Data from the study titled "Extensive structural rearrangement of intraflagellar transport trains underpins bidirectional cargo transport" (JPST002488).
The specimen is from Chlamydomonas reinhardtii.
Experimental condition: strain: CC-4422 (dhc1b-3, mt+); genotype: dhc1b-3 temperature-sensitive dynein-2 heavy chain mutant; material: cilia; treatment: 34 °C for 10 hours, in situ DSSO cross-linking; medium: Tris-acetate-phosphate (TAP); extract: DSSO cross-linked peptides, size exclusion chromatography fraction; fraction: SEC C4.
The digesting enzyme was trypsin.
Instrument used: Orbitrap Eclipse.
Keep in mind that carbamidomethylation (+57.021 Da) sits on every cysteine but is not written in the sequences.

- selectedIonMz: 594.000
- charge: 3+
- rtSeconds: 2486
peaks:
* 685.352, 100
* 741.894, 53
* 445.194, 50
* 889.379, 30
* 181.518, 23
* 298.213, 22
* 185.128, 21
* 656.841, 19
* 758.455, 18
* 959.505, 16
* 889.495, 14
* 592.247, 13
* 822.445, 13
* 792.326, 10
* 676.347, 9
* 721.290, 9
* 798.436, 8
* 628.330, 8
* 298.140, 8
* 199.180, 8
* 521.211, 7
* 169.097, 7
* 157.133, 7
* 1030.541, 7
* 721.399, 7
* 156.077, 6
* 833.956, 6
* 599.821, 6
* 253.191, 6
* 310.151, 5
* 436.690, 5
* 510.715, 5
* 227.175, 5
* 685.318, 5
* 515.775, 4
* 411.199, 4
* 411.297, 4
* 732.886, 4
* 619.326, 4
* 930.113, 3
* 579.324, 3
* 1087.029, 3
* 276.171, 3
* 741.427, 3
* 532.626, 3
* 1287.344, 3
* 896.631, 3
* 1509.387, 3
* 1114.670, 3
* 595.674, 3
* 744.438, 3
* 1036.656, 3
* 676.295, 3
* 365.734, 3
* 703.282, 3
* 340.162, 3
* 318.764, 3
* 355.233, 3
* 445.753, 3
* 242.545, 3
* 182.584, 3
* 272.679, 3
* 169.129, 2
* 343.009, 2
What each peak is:
m/z 579.32: y_5+
m/z 721.40: y_7+
m/z 822.45: y_8+
m/z 959.51: y_9+
m/z 1030.54: y_10+
m/z 515.78: y_10++
m/z 599.82: y_12++
m/z 628.33: y_13++
m/z 656.84: y_14++
m/z 685.35: y_15++
m/z 741.89: y_16++
m/z 798.44: y_17++
m/z 532.63: y_17+++
m/z 833.96: y_18++
m/z 185.13: b_2+
m/z 298.21: b_3+
m/z 411.30: b_4+
m/z 619.33: y_13-H2O++
m/z 676.35: y_15-H2O++
m/z 732.89: y_16-H2O++
m/z 157.13: a_2+
m/z 169.10: PA internal
m/z 199.18: II-CO internal
m/z 227.18: II internal
m/z 310.15: AHT internal
m/z 355.23: AIIG internal
Peptide: LAIIGGGPAAHTAAIYAGR (high)
Molecular formula: C80H130N24O22 | Bond coverage: 12 of 18 | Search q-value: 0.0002 | Neutral mass: 1778.978 Da